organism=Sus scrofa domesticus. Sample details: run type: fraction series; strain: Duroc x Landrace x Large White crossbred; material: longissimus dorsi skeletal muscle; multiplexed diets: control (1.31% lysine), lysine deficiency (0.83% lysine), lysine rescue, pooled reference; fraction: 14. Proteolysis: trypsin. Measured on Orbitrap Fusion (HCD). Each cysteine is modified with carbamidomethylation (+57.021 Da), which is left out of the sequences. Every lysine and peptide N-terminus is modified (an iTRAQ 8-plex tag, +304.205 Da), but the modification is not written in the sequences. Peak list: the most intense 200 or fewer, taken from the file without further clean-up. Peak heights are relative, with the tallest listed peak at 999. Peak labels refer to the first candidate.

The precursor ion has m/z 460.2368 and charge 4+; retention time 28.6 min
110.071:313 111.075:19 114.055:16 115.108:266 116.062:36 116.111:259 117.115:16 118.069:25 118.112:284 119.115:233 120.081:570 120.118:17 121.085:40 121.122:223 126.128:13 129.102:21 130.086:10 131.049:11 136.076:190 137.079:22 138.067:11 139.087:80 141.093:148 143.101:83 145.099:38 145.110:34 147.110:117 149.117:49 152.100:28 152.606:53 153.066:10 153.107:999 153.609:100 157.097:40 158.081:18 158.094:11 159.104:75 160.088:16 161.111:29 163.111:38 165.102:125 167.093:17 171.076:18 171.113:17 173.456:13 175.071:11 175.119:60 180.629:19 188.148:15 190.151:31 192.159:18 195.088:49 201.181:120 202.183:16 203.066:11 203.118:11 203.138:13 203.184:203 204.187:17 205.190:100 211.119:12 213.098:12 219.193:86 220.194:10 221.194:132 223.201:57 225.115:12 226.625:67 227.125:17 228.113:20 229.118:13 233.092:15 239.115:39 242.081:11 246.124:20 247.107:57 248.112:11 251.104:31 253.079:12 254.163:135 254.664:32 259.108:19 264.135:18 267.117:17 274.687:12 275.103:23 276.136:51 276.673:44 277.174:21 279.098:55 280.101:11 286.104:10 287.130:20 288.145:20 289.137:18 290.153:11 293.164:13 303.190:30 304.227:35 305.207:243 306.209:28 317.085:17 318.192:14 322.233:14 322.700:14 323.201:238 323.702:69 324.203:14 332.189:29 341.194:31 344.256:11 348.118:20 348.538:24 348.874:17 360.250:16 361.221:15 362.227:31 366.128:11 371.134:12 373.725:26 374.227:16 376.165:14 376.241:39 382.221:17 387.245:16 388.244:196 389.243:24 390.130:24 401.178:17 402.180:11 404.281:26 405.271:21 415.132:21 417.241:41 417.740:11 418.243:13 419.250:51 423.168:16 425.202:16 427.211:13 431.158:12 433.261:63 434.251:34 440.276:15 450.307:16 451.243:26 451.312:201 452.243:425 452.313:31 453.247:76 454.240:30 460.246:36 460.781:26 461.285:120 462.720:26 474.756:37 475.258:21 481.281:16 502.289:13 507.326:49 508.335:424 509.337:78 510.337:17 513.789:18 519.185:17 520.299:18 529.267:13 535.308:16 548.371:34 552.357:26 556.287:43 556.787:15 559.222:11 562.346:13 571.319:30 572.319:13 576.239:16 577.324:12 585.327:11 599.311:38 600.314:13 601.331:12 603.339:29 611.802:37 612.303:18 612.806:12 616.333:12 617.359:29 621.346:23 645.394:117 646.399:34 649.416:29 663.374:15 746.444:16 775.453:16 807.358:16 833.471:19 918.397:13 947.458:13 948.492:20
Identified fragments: 452.24 is b1, 508.34 is y2, 110.07 is imm(H), 118.11 is reporter, 115.11 is reporter, 116.11 is reporter, 323.20 is y3^2, 119.12 is reporter, 121.12 is reporter, 451.31 is y1, 136.08 is imm(Y), 645.39 is y3, 509.34 is y2 isotope, 453.25 is b1 isotope, 323.70 is y3^2 isotope, 556.29 is y7^2, 417.24 is y5^2, 599.31 is b2, 474.76 is y6^2, 611.80 is y8-NH3^2, 646.40 is y3 isotope, 452.31 is y1 isotope, 571.32 is a2, 373.73 is y4^2, 137.08 is imm(Y) isotope, 475.26 is y6^2 isotope, 948.49 is y6, 348.12 is internal YDS-H2O, 833.47 is y5, 111.08 is imm(H) isotope, 612.30 is y8-NH3^2 isotope, 510.34 is y2 2nd isotope, 120.12 is reporter, 374.23 is y4^2 isotope, 117.12 is reporter, 746.44 is y4, 556.79 is y7^2 isotope, 663.37 is b3-CH4SO, 324.20 is y3^2 2nd isotope, 572.32 is a2 isotope, 600.31 is b2 isotope, 612.81 is y8-NH3^2 2nd isotope, 417.74 is y5^2 isotope, 366.13 is internal YDS
First choice: M(+15.99)FQYDSTHGK (99%)
Mods: oxidation on M1 | Monoisotopic mass: 1836.9290 Da | Mass error: -5.9 ppm | Share of listed intensity explained: 37% | Neutral mass: 1836.918 Da